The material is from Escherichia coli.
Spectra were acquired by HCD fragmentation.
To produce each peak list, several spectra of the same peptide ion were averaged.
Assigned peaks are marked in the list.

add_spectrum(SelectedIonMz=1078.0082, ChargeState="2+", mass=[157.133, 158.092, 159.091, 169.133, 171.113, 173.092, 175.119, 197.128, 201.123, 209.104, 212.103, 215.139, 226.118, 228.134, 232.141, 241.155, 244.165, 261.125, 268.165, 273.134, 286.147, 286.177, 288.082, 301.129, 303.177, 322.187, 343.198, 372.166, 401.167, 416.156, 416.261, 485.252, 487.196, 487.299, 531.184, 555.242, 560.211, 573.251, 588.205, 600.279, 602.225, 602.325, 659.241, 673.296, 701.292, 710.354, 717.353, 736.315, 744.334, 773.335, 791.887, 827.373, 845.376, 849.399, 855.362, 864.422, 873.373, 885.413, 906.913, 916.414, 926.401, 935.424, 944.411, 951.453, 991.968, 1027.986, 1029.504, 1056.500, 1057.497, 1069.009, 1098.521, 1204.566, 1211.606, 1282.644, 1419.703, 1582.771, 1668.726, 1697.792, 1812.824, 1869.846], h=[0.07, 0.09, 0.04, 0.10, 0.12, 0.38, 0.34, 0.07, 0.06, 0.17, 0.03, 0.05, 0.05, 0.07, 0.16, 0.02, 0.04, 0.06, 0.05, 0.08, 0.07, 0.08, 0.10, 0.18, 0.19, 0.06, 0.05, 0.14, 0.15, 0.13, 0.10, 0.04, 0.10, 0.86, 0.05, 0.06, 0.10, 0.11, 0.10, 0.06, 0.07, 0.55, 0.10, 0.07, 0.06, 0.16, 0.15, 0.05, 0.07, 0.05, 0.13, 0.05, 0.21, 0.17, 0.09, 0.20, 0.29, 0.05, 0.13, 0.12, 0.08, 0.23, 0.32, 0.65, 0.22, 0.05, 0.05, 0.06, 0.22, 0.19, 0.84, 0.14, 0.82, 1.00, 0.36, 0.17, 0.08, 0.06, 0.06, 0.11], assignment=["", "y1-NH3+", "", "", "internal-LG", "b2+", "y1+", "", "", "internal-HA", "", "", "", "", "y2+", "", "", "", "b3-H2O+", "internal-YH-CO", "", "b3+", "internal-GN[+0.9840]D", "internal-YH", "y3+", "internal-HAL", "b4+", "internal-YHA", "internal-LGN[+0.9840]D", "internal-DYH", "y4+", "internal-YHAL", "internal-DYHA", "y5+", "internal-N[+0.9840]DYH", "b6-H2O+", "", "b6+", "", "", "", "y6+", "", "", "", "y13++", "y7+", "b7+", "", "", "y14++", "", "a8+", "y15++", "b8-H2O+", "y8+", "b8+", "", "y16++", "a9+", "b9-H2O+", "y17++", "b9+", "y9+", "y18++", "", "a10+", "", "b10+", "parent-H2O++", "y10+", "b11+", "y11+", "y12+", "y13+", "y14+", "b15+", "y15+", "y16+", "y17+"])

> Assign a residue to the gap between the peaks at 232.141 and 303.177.
The peaks are 71.036 apart, matching alanine (A) with residue mass 71.037.

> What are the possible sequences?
{"TALGN[+0.9840]DYHALFSFDDALAGR": 0.99}

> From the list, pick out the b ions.
b2, b3, b4, b6, b7, b8, b9, b10, b11 and b15.